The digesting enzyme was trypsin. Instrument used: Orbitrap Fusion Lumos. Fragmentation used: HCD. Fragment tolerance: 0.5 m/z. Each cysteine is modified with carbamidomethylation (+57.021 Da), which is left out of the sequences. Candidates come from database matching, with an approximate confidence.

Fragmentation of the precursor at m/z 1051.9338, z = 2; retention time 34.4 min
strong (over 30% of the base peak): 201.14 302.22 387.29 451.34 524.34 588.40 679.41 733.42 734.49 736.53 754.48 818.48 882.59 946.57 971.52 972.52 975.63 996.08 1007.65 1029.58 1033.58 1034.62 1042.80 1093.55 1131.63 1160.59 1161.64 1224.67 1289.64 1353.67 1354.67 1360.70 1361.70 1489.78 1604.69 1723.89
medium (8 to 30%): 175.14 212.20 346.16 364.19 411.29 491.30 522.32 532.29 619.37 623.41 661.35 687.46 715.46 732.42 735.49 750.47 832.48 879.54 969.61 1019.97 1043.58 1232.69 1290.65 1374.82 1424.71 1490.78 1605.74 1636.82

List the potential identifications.
EAYADEAEMFQMVHEM(ox)R, probability 99%

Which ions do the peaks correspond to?
175.14 → y(1)
201.14 → b(2)
346.16 → b(3)-H2O
364.19 → b(3)
451.34 → y(3)
522.32 → a(5)
532.29 → b(5)-H2O
588.40 → y(4)
661.35 → b(6)-H2O
679.41 → b(6)
687.46 → y(5)
732.42 → b(7)-H2O
750.47 → b(7)
818.48 → y(6)
879.54 → b(8)
946.57 → y(7)
1042.80 → precursor-H2O++
1093.55 → y(8)
1224.67 → y(9)
1353.67 → y(10)
1354.67 → y(10) 13C
1424.71 → y(11)

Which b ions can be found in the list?
b2, b3, b6, b7 and b8.

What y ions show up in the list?
y1, y3, y4, y5, y6, y7, y8, y9, y10 and y11.

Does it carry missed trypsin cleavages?
None present.

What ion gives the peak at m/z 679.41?
The signal at m/z 679.41 corresponds to b(6), namely the first 6 residues (EAYADE), charge 1+.